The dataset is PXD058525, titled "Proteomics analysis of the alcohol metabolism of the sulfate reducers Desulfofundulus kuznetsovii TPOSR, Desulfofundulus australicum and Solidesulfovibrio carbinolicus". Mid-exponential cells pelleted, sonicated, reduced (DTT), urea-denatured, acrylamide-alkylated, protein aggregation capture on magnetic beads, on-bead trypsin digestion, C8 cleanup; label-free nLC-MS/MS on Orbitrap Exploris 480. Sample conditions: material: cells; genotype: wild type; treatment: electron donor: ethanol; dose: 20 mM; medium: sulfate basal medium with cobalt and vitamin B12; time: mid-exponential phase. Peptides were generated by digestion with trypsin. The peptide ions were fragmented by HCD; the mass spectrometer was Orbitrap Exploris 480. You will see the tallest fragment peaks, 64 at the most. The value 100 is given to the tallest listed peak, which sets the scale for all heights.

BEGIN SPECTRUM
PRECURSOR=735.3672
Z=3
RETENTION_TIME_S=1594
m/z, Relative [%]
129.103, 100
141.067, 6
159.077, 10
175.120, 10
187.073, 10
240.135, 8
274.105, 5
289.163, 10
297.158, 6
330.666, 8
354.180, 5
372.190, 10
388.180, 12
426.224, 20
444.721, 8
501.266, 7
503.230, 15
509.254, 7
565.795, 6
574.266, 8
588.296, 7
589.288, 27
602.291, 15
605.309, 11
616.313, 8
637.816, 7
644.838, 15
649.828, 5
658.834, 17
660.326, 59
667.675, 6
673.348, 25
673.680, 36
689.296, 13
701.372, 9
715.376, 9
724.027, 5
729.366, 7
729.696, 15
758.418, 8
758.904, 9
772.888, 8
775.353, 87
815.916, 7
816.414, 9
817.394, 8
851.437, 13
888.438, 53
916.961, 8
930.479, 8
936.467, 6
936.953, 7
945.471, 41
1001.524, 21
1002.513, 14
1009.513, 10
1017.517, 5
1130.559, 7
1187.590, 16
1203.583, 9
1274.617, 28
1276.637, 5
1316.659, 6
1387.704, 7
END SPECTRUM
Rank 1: GEKGMADKLSGELLDAYHNR
ID confidence: 99%
Formula: C93H150N28O32S | Monoisotopic mass: 2203.0692 Da | Share of listed intensity explained: 78% | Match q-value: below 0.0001 | Protein match: Small ribosomal subunit protein uS7 (rpsG, A0A4P6HMJ3) | Neutral mass: 2203.080 Da
Marked peaks: 159.077: a2, 175.120: y1, 187.073: b2, 274.105: SGE internal, 289.163: y2, 297.158: b3-H2O, 330.666: y5++, 354.180: b4-H2O, 372.190: b4, 388.180: y6++, 426.224: y3, 444.721: y7++, 501.266: y8++, 503.230: b5, 509.254: b10++, 574.266: b6, 589.288: y4, 602.291: b12++, 637.816: y11++, 649.828: b13-H2O++, 658.834: b13++, 660.326: y5, 673.348: y18+++, 673.680: y18+++ 13C, 689.296: b7, 715.376: b14++, 729.366: p-H2O+++, 729.696: p-NH3+++, 772.888: b15++, 775.353: y6, 815.916: y14++, 816.414: y14++ 13C, 817.394: b8, 851.437: y15++, 888.438: y7, 916.961: y16++, 930.479: b9, 936.467: y17-H2O++, 936.953: y17-NH3++, 945.471: y17++, 1001.524: y8, 1009.513: y18++, 1017.517: b10, 1130.559: y9, 1187.590: y10, 1203.583: b12, 1274.617: y11, 1316.659: b13, 1387.704: y12